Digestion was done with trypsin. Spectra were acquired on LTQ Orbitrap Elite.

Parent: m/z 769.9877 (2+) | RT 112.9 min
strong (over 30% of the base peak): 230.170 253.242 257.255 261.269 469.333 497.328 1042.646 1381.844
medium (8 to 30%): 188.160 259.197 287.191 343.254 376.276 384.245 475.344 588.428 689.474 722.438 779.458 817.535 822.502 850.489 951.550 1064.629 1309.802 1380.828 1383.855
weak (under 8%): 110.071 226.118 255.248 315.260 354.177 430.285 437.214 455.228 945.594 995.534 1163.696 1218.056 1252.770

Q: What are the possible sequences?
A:
* [TMT6plex]-GPLPQGATIVK[TMT6plex] (confidence 0.99)

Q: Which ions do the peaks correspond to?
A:
int(PQ)	226.118
cleaved tag	230.170
a1	259.197
b1	287.191
int(PQGA)	354.177
y1	376.276
b2	384.245
int(PQGAT)	455.228
a3	469.333
y2	475.344
b3	497.328
y3	588.428
y4	689.474
b5	722.438
b6	779.458
y6	817.535
y7	945.594
b8	951.550
y8	1042.646
b9	1064.629
b10	1163.696
y10	1252.770

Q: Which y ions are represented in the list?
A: y1, y2, y3, y4, y6, y7, y8 and y10.